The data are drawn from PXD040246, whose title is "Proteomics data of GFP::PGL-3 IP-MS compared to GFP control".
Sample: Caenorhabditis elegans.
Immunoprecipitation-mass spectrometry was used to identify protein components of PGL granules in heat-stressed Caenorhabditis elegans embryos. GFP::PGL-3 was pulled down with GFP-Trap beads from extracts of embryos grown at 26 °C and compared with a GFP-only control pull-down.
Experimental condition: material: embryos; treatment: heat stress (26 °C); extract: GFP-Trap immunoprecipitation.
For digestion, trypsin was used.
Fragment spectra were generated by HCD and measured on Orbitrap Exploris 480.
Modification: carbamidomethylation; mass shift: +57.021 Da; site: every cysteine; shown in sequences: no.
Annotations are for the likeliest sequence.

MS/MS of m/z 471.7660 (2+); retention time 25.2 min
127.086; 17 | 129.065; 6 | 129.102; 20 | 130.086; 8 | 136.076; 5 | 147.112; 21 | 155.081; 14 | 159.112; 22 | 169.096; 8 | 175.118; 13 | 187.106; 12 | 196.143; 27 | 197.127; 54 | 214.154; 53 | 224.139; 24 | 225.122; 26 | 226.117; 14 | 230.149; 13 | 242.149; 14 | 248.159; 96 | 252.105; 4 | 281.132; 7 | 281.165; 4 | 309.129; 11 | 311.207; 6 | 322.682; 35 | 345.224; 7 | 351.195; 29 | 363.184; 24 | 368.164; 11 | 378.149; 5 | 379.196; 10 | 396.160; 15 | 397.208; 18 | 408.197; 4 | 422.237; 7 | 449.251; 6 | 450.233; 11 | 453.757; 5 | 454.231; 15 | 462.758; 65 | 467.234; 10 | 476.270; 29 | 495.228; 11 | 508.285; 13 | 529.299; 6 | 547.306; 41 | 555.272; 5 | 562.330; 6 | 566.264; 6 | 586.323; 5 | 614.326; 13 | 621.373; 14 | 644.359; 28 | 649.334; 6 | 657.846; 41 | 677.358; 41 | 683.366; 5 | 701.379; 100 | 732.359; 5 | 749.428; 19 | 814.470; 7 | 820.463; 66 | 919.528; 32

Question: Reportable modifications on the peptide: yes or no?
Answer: No, none to report.

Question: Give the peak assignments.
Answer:
ion	m/z
y(1)	147.112
y(2)	248.159
y(3)	363.184
y(4)	476.270
y(5)	547.306
y(6)	644.359
y(6) 2+	322.682
y(7)	701.379
y(7) 2+	351.195
y(8)	814.470
b(2)	242.149
y(1)-H2O	129.102
y(1)-NH3	130.086
y(2)-H2O	230.149
y(5)-H2O	529.299
y(7)-H2O	683.366
b(2)-H2O	224.139
b(2)-NH3	225.122
b(4)-NH3	379.196
b(5)-H2O	449.251
b(5)-NH3	450.233
b(6)-H2O	562.330
b(7)-H2O	677.358
a(2)	214.154
precursor-H2O 2+	462.758
internal-GP-CO	127.086
internal-GP	155.081
internal-PA	169.096
internal-GPA	226.117
internal-PALD	397.208

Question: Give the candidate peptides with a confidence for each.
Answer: QLGPALDTK (confident)

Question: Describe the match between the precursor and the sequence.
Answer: Computed m/z 471.7664, giving -0.8 ppm error.

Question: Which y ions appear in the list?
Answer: y1, y2, y3, y4, y5, y6, y7 and y8.